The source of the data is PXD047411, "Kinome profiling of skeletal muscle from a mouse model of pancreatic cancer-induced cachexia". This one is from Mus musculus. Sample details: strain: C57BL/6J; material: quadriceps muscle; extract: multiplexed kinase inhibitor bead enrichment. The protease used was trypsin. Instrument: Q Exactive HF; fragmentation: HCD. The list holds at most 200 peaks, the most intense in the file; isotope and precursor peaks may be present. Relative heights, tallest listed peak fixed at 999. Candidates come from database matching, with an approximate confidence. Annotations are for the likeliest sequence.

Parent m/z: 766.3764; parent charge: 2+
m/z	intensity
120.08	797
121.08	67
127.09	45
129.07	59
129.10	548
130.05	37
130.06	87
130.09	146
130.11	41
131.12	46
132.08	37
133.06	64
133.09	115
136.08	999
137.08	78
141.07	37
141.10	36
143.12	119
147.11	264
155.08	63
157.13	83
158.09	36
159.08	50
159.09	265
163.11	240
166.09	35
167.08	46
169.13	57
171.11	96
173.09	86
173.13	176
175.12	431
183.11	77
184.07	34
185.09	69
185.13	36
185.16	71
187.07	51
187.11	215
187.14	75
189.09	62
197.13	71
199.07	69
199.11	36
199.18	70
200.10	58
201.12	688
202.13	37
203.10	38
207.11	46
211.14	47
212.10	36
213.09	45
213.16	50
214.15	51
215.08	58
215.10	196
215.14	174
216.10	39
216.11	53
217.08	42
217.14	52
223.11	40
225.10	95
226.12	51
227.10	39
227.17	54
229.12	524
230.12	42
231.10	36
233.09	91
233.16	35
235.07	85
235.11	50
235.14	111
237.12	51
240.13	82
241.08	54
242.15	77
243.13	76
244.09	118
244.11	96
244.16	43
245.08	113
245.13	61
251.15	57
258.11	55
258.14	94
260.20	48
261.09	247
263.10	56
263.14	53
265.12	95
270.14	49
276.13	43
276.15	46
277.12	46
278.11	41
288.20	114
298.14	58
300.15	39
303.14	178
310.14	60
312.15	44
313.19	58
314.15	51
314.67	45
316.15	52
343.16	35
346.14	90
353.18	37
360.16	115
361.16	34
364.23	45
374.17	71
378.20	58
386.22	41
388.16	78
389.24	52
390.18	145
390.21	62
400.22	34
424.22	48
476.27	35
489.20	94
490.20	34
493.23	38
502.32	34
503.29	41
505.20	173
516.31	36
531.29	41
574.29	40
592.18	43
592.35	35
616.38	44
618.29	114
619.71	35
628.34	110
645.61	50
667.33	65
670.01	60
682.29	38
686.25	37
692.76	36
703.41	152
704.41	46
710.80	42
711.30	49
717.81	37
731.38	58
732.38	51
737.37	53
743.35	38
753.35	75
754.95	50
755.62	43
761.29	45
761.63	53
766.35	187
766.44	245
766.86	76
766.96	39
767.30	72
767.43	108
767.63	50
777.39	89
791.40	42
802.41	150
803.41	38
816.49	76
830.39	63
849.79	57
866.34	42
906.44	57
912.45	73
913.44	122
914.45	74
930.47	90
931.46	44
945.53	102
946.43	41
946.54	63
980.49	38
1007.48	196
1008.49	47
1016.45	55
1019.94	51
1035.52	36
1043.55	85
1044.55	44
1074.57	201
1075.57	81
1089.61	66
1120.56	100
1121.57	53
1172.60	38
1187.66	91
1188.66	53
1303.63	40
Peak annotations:
imm(F): 120.08
a2: 201.12
b2: 229.12
y2: 303.14
y4: 505.20
y7: 802.41
y3: 390.18
y8-NH3: 913.44
b3: 360.16
y5: 618.29
b4: 489.20
y8: 930.47
y9: 1043.55
y8-NH3 iso1: 914.45
y8-H2O: 912.45
int(LME): 374.17
imm(F) iso1: 121.08
int(LQA): 313.19
y6: 731.38
int(IDS-H2O): 298.14
int(IDS): 316.15
y6 iso1: 732.38
y9 iso1: 1044.55
b2 iso1: 230.12
y11: 1303.63
y10: 1172.60
y7 iso1: 803.41
a2 iso1: 202.13
y1: 166.09
b3 iso1: 361.16
Sequences that fit:
1. DLMELQALIDSHF - 99%
Modified residues: none
Elemental formula: C68H106N16O22S
Calculated mass: 1530.7388 Da
Source protein: Troponin T, fast skeletal muscle (Tnnt3, Q9QZ47)
Observed mass: 1530.738 Da
Order not shown by the fragments: D1-L2